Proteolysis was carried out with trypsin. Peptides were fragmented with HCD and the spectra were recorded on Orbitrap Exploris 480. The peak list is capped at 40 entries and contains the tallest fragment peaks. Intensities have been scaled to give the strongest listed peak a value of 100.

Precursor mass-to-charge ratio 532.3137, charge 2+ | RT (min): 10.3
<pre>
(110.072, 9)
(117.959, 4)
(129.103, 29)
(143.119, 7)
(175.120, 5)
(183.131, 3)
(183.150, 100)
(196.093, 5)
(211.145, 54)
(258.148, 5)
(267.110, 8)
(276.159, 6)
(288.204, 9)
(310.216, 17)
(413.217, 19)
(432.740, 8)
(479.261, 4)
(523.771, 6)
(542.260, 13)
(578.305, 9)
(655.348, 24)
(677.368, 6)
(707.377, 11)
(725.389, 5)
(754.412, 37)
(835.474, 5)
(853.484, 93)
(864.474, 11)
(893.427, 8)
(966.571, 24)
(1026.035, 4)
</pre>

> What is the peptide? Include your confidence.
PIVVLEHEK
Certainty: 0.99
Other contenders: nothing close

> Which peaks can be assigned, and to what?
immonium H (110.072) | y(1)-H2O (129.103) | a(2) (183.150) | b(2) (211.145) | y(2)-H2O (258.148) | internal EH (267.110) | y(2) (276.159) | b(3) (310.216) | y(3) (413.217) | internal VLEH (479.261) | y(4) (542.260) | y(5) (655.348) | y(6) (754.412) | y(7)-H2O (835.474) | y(7) (853.484) | y(8) (966.571)

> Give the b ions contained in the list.
b2 and b3.

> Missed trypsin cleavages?
The peptide contains none.

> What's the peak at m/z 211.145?
m/z 211.145 is b(2): the first 2 residues (PI), charge 1+.

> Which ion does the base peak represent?
Peak at m/z 183.150, assigned a(2): the first 2 residues (PI), charge 1+, minus CO.